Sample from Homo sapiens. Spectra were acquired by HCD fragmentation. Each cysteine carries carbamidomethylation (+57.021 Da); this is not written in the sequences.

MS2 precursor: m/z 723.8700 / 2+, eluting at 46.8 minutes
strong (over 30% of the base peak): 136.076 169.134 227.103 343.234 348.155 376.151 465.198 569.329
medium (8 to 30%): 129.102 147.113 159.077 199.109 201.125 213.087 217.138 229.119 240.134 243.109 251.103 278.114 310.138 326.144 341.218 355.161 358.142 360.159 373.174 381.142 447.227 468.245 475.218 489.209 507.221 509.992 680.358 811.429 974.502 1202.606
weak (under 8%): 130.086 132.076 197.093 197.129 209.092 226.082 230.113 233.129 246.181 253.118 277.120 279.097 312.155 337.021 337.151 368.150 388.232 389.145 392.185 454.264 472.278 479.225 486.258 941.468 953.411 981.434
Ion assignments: y1 +K 147.113; y2 +V 246.181; y3 +P 343.234; y4 +E 472.278; y5 +P 569.329; y7 +NQ 811.429; y8 +Y 974.502; y10 +DL 1202.606; b3 +IMD 360.159; y1-H2O 129.102; y1-NH3 130.086; y4-H2O 454.264; y6-NH3 680.358; a2 217.138; internal QPE-H2O 337.151; internal QPE 355.161; imm. Y 136.076
Proposed peptide: IMDLYNQPEPVK - 0.99
Modified residues: none; Elemental formula: C65H103N15O20S; Error: +2.1 ppm; Matched intensity: 37%; Neutral mass: 1445.725 Da; Order not fixed by the main ion series: I1-M2, N6-Q7